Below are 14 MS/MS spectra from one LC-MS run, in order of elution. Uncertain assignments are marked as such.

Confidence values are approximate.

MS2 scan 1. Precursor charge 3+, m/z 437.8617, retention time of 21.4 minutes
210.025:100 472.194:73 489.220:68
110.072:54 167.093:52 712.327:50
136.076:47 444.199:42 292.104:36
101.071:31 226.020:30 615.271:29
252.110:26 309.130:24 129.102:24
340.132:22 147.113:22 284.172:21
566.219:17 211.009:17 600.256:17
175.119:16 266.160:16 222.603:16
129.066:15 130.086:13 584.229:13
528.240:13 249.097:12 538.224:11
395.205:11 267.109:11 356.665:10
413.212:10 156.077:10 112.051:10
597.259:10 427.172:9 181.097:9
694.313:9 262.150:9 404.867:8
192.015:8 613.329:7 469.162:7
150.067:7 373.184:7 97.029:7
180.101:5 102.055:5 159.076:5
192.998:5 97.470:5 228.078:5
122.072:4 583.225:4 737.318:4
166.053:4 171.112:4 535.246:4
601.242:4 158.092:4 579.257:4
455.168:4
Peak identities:
147.11	y1 +K
284.17	y2 +H
413.21	y3 +E
528.24	y4 +D
615.27	y5 +S
712.33	y6 +P
356.67	y6^2+
252.11	b2 +[+57.0215]-HG
309.13	b3 +G
472.19	b4 +Y
600.26	b5 +Q
129.10	y1-18
130.09	y1-17
266.16	y2-18
395.21	y3-18
597.26	y5-18
694.31	y6-18
167.09	a1
444.20	a4
249.10	int. EH-18
267.11	int. EH
566.22	int. PSDEH
101.07	Q immonium
102.06	E immonium
110.07	H immonium
136.08	Y immonium
Peptide call: [+57.0215]-HGGYQPSDEHK (50%); else H[+57.0215]GGYQPSDEHK (20%)
Same sequence; the site is what is uncertain.

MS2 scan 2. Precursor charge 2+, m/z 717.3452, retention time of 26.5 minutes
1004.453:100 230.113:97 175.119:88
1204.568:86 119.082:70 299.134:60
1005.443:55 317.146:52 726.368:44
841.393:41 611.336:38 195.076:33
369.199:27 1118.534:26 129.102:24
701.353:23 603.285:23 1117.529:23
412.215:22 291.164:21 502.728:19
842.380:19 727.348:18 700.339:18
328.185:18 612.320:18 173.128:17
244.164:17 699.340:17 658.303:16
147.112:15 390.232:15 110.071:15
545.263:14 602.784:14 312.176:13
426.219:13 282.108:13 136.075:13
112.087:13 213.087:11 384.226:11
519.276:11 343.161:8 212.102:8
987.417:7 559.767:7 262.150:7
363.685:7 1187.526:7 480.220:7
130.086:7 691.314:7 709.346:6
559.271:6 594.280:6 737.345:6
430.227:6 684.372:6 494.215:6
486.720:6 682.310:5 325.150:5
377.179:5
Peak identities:
175.12	y1 +R
312.18	y2 +H
426.22	y3 +N
611.34	y4 +K[+57.0215]
726.37	y5 +D
363.69	y5^2+
841.39	y6 +D
1004.45	y7 +Y
502.73	y7^2+
1117.53	y8 +I
559.27	y8^2+
1204.57	y9 +S
602.78	y9^2+
230.11	b2 +TQ
317.15	b3 +S
430.23	b4 +I
709.35	y5-17
987.42	y7-17
494.22	y7-17^2+
1187.53	y9-17
594.28	y9-17^2+
658.30	y10-17^2+
212.10	b2-18
213.09	b2-17
299.13	b3-18
412.22	b4-18
110.07	H immonium
112.09	R-17 immonium
136.08	Y immonium
1118.53	y8 iso1
Peptide call: TQSIYDDK[+57.0215]NHR (70%)

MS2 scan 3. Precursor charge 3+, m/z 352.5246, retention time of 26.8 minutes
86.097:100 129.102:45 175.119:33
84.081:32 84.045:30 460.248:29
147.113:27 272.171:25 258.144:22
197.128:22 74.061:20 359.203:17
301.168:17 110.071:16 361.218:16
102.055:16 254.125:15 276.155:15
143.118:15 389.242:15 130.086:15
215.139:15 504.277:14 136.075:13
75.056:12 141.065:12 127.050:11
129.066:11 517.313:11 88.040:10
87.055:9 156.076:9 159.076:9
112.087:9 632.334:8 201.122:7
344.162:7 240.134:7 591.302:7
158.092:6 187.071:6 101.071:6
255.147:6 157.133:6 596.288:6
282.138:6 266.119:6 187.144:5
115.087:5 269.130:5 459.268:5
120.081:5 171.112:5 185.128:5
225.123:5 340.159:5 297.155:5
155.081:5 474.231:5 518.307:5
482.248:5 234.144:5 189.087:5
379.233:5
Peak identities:
147.11	y1 +K
74.06	y1^2+
276.16	y2 +E
389.24	y3 +L
482.25	b4
596.29	b5 +N
129.10	y1-18
130.09	y1-17
258.14	y2-18
156.08	b2-17^2+
340.16	int. PGNA
84.05	E-18 immonium
84.08	K-17 immonium
86.10	L/I immonium
87.06	N immonium
102.06	E immonium
112.09	R-17 immonium
Peptide call: [+57.0215]-NRPGNALEK (35%)

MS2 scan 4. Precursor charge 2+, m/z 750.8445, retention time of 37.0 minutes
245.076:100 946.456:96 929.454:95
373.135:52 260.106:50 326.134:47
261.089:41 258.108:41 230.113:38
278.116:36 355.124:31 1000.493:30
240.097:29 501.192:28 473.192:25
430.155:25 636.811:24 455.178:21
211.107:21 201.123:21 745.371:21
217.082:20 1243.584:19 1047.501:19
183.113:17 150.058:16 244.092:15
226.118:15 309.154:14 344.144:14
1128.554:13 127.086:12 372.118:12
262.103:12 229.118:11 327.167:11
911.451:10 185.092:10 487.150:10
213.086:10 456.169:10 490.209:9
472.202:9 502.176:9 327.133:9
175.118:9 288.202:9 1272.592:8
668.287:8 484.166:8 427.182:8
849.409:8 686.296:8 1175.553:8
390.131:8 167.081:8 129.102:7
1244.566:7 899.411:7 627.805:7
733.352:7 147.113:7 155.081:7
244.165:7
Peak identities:
147.11	y1 +K
244.17	y2 +P
745.37	y7
929.45	y9 +PS
1000.49	y10 +A
1128.55	y12 +GA
1243.58	y13 +D
258.11	b2 +AE[+57.0215]
373.14	b3 +D
430.16	b4 +G
501.19	b5 +A
129.10	y1-18
911.45	y9-18
240.10	b2-18
355.12	b3-18
230.11	a2
244.09	int. DGA
327.17	int. AAPS
Peptide call: AE[+57.0215]DGAAPSPSSETPK (35%); else [+57.0215]-AEDGAAPSPSSETPK (30%)
Same sequence; the site is what is uncertain.

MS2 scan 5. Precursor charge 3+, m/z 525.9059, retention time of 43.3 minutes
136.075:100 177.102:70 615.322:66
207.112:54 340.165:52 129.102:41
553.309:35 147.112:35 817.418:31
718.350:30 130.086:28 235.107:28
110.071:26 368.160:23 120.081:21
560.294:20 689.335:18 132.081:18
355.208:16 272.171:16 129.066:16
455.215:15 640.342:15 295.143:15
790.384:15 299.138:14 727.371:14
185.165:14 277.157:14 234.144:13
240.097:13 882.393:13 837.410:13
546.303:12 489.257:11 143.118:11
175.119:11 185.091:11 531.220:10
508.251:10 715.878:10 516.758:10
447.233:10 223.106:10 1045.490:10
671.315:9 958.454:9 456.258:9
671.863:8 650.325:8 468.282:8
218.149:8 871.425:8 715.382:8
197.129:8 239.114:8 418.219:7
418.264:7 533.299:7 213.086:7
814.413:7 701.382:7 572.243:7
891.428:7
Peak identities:
147.11	y1 +K
218.15	y2 +A
355.21	y3 +H
456.26	y4 +T
553.31	y5 +P
277.16	y5^2+
640.34	y6 +S
727.37	y7 +S
871.43	y9 +GS
958.45	y10 +S
1045.49	y11 +S
368.16	b2 +[+57.0215]-FY
531.22	b3 +Y
129.10	y1-18
130.09	y1-17
177.10	a1
340.17	a2
185.09	int. SP
239.11	int. TH
110.07	H immonium
120.08	F immonium
136.08	Y immonium
Peptide call: [+57.0215]-FYYSSGSSSPTHAK (70%)

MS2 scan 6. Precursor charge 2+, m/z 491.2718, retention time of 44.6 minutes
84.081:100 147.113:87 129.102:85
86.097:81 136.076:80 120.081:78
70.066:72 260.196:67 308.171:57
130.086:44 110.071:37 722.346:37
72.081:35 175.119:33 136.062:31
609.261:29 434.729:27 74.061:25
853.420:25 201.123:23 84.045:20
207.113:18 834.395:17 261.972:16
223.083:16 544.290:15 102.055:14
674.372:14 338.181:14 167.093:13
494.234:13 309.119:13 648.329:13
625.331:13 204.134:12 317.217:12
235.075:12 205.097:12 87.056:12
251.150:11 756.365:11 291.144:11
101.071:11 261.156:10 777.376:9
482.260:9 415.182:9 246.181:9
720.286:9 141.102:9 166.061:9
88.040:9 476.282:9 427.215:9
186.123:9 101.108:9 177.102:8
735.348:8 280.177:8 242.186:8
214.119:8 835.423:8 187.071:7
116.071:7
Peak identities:
147.11	y1 +K
260.20	y2 +I
674.37	y6
434.73	y7^2+ +H[+57.0215]
308.17	b2 +IH[+57.0215]
494.23	b4 +GE
722.35	b6 +ID
835.42	b7 +I
129.10	y1-18
130.09	y1-17
242.19	y2-18
280.18	a2
415.18	int. GEID
84.05	E-18 immonium
84.08	K-17 immonium
86.10	L/I immonium
88.04	D immonium
101.11	K immonium
102.06	E immonium
110.07	H immonium
Peptide call: IH[+57.0215]GEIDIK (75%)

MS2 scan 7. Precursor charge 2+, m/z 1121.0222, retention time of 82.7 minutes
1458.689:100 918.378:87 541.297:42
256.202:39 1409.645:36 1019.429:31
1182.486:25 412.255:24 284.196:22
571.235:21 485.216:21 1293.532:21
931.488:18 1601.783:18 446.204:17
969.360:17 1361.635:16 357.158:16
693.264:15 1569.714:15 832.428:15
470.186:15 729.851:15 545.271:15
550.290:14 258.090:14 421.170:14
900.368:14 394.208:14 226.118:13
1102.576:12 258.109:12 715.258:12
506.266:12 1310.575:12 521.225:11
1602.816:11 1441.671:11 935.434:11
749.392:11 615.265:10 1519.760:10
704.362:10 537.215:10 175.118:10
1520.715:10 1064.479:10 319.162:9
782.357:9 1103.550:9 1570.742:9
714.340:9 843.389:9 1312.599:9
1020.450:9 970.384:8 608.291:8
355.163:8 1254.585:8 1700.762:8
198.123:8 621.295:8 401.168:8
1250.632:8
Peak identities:
319.16	y3 +DGK
521.23	y5 +SD
693.26	y7 +GD
918.38	y9 +PQ
1019.43	y10 +T
1182.49	y11 +Y
1310.58	y12 +Q
1409.65	y13 +V
1700.76	y15 +YQ
284.20	b2 +[+57.0215]-IL
412.26	b3 +Q
541.30	b4 +E
704.36	b5 +Y
832.43	b6 +Q
931.49	b7 +V
900.37	y9-18
1293.53	y12-17
256.20	a2
198.12	int. PQ-28
226.12	int. PQ
258.11	int. QE
421.17	int. QEY
Peptide call: [+57.0215]-ILQEYQVQYTPQGDSDDGK (75%)

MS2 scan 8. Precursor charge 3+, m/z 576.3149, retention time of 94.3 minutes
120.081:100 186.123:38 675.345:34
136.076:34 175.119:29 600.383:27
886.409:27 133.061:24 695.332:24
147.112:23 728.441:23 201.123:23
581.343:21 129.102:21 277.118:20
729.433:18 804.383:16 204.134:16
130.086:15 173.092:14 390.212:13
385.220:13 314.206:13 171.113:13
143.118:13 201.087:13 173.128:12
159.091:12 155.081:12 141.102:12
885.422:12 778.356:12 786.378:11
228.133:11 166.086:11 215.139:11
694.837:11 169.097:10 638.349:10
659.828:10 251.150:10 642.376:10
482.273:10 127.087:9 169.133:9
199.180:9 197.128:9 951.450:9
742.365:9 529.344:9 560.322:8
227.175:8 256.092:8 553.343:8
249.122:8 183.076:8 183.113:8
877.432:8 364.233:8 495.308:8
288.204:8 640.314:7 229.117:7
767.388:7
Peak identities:
175.12	y1 +R
288.20	y2 +L
529.34	y4 +QI
600.38	y5 +A
729.43	y6 +Q[+0.9840]
385.22	b3 +RVE
482.27	b4 +P
581.34	b5 +V
885.42	b8 +C[+57.0215]SG
120.08	b2-17^2+
Peptide call: RVEPVC[+57.0215]SGLQ[+0.9840]AQILR (70%); else RVEPVC[+57.0215]SGLQAQILR with an M+1 precursor (20%)
A deamidated peptide is hard to tell from a heavier isotope of the unmodified one.

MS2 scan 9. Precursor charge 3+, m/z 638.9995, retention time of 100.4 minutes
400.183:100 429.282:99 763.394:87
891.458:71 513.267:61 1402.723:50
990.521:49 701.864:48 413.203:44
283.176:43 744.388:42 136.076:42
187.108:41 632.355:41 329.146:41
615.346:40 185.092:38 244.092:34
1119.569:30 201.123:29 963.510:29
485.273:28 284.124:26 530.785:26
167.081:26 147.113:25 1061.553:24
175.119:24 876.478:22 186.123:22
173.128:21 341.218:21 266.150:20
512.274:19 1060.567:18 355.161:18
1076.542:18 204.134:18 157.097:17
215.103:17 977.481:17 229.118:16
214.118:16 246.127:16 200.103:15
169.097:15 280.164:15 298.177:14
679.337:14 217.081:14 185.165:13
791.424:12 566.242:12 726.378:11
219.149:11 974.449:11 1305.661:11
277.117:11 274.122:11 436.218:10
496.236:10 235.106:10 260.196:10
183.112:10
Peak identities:
147.11	y1 +K
429.28	y4 +PGK
615.35	y6 +GE
744.39	y7 +E
891.46	y8 +F
990.52	y9 +V
1119.57	y10 +E
1305.66	y12 +SV
1402.72	y13 +P
701.86	y13^2+
157.10	b1 +[+57.0215]-V
214.12	b2 +G
329.15	b3 +D
400.18	b4 +A
513.27	b5 +I
726.38	y7-18
679.34	b7-18
186.12	a2
485.27	a5
167.08	int. PS-18
169.10	int. SV-18
185.09	int. PS
187.11	int. SV
201.12	int. VE-28
229.12	int. VE
244.09	int. GDA
277.12	int. FE
280.16	int. IPS-18
283.18	int. PGK
284.12	int. GEP
298.18	int. IPS
413.20	int. PSVE
512.27	int. PSVEV
Peptide call: [+57.0215]-VGDAIPSVEVFEGEPGKK (85%)
Formula: C85H135N21O29
Precursor error: +1.7 ppm
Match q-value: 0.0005

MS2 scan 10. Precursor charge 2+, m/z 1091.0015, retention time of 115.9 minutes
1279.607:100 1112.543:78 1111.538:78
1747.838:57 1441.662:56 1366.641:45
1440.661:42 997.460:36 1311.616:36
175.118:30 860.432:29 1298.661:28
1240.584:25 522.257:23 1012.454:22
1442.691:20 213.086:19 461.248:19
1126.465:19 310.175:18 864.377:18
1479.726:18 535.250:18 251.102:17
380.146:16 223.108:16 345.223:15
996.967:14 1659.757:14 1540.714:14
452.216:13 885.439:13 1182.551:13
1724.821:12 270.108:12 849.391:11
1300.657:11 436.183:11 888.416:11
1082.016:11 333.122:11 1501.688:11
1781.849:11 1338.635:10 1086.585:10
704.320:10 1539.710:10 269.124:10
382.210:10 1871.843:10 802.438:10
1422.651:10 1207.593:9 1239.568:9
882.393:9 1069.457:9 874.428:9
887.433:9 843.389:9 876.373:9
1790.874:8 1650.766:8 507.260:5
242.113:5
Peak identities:
175.12	y1 +R
461.25	y4 +ATN
849.39	y7 +LC[+57.0215]N[+0.9840]
1012.45	y8 +Y
1182.55	y10 +GI
1279.61	y11 +P
1366.64	y12 +S
1479.73	y13 +L
1650.77	y15 +GN
1747.84	y16 +P
874.43	y16^2+
333.12	b3 +NSM
1082.02	parent-18^2+
242.11	int. SPG
269.12	int. PGN
382.21	int. PGNL
Peptide call: NSMTPGNLSPGIYLC[+57.0215]N[+0.9840]ATNR (95%)
Formula: C90H145N27O32S2
Precursor error: -4.9 ppm
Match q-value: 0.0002

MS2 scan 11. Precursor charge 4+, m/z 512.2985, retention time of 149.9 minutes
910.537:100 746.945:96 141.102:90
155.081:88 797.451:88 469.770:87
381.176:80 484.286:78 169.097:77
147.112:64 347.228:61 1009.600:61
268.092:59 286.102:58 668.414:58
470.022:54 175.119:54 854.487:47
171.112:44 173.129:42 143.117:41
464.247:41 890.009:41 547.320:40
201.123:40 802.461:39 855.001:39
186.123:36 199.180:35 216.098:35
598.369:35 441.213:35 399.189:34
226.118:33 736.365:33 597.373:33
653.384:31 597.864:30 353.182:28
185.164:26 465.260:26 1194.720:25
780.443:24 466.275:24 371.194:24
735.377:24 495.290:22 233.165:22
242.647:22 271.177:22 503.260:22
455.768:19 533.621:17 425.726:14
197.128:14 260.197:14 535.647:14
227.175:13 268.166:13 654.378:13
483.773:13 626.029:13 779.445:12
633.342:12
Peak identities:
147.11	y1 +K
260.20	y2 +I
347.23	y3 +S
484.29	y4 +H
242.65	y4^2+
597.37	y5 +L
668.41	y6 +A
797.45	y7 +E
910.54	y8 +L
455.77	y8^2+
1009.60	y9 +V
1194.72	y10 +K[+57.0215]
597.86	y10^2+
746.95	y13^2+ +GLQ
854.49	y15^2+ +SQ
890.01	y16^2+ +A
626.03	y17^3+ +P
469.77	y17^4+
171.11	b2 +IG
268.17	b3 +P
466.28	y4-18
779.45	y7-18
653.38	y11-17^2+
802.46	y14-17^2+
143.12	a2
141.10	int. PA-28
155.08	int. GP
169.10	int. PA
173.13	int. SI-28
201.12	int. SI
216.10	int. SQ
226.12	int. GPA
470.02	y17^4+ iso1
598.37	y10^2+ iso1
Peptide call: IGPASQGLQK[+57.0215]VLEALHSIK (90%)
Formula: C91H156N26O27
Precursor error: +0.8 ppm
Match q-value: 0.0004

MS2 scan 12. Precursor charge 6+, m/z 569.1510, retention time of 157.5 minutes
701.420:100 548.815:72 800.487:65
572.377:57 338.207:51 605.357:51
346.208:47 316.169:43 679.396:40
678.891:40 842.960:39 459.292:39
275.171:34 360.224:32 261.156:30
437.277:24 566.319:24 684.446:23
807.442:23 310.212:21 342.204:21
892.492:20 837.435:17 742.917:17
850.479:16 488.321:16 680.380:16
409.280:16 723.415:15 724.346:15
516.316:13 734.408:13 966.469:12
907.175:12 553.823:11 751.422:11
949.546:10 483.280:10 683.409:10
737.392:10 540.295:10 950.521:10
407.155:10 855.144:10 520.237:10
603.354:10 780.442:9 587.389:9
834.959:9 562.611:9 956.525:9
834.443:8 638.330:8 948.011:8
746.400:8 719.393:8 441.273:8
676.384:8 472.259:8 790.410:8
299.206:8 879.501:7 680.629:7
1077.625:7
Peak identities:
275.17	y3 +GAK
346.21	y4 +A
459.29	y5 +L
516.32	y6 +G
566.32	parent-17^6+
Peptide call: [+42.0106]-MALVGLGVSHSVLKQVAEQFLNM[+15.9949]RGGLGLAGAK (30%)

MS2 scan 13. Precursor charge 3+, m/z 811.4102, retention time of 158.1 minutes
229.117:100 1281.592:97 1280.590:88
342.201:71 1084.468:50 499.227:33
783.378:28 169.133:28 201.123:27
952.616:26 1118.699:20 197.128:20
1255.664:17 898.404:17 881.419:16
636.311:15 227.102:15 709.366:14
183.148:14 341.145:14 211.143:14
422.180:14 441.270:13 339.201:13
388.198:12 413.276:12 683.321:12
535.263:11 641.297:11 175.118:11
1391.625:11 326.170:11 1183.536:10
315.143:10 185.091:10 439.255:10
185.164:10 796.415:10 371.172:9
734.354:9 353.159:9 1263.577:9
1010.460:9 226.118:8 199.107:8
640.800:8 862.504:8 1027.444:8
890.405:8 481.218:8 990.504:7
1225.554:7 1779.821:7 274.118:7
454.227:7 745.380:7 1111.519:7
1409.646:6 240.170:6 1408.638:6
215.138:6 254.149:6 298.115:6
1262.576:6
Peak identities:
734.35	y6
881.42	y7 +F
1010.46	y8 +E
1111.52	y9 +T
1225.55	y10 +N
783.38	y13^2+ +LVQ
Peptide call: LAPEVLEDLVQNTEFSEQ[+0.9840]ELK (40%)

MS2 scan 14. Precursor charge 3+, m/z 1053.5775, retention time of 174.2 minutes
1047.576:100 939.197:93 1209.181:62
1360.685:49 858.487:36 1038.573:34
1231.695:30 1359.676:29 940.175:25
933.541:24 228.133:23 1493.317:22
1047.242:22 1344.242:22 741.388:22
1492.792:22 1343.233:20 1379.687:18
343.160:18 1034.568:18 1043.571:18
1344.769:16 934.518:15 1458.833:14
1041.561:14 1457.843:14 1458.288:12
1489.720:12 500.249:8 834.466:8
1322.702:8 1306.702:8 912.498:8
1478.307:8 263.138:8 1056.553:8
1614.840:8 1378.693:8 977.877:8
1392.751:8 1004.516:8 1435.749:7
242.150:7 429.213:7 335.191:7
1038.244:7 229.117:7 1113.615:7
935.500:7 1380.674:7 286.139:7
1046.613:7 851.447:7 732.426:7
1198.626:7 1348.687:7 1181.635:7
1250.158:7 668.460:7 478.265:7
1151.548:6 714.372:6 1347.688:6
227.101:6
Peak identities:
834.47	y8
933.54	y9 +V
1046.61	y10 +I
1231.70	y12 +GQ
1344.77	y13 +I
1457.84	y14 +L
1209.18	y22^2+
939.20	y25^3+ +IER
228.13	b2 +NL
343.16	b3 +D
741.39	b6 +IER
1056.55	b18^2+
1435.75	b26^2+
1343.23	y24-17^2+
1047.24	parent-18^3+
1047.58	parent-17^3+
Peptide call: NLDIERPTYTNLNRLIGQIVSSITASLR with an M+1 precursor (35%); else NLDIERPTYTN[+0.9840]LNRLIGQIVSSITASLR (20%); else NLDIERPTYTNLN[+0.9840]RLIGQIVSSITASLR (15%)

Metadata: Source organism: Mus musculus. Digestion: trypsin. Measured on Q Exactive Plus (HCD).